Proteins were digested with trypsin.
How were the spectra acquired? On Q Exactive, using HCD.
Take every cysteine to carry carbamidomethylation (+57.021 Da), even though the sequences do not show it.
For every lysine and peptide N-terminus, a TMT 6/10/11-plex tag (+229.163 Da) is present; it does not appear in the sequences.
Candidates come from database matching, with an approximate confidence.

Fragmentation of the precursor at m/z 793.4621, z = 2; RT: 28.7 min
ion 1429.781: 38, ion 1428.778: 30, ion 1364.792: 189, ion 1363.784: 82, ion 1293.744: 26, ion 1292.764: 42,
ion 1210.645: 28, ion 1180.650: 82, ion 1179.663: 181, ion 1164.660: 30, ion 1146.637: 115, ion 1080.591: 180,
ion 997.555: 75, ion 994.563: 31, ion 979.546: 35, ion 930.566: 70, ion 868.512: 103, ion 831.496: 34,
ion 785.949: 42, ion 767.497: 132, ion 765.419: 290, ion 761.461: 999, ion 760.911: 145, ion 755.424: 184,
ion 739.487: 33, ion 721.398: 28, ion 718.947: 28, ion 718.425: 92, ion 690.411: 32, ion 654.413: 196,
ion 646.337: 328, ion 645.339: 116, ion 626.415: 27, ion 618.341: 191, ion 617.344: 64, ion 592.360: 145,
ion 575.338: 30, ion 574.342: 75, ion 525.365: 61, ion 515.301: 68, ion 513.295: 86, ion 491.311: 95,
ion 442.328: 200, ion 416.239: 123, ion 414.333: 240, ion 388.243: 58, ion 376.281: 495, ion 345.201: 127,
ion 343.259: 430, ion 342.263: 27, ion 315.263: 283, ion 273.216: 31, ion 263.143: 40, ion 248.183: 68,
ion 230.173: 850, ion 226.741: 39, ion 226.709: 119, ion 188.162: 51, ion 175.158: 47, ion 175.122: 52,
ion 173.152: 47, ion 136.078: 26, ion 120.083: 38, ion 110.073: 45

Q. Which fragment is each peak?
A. 136.078 is imm Y, 230.173 is intact tag, 315.263 is a1, 343.259 is b1, 376.281 is y1, 414.333 is a2, 442.328 is b2, 491.311 is y2, 525.365 is b3-CH4SO, 574.342 is y3-H2O, 575.338 is y3-NH3, 592.360 is y3, 654.413 is b4-CH4SO, 755.424 is y4, 761.461 is prec-CH4SO^2, 767.497 is b5-CH4SO, 831.496 is b5, 868.512 is y5, 930.566 is b6-CH4SO, 979.546 is y6-H2O, 994.563 is b6, 997.555 is y6, 1080.591 is y7-CH4SO, 1146.637 is b8-CH4SO, 1179.663 is y8-CH4SO, 1180.650 is y8-CH4SO iso1, 1210.645 is b8

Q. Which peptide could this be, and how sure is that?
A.
  IVM(+15.99)ELYTDK 0.99

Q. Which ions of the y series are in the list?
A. y1, y2, y3, y4, y5 and y6.

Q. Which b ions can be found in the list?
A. b1, b2, b5, b6 and b8.

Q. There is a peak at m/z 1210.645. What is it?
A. That peak, m/z 1210.645, is b8: the first 8 residues (IVMELYTD), charge 1+.

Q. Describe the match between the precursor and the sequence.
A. Theoretical m/z 793.4492; mass error +16.2 ppm.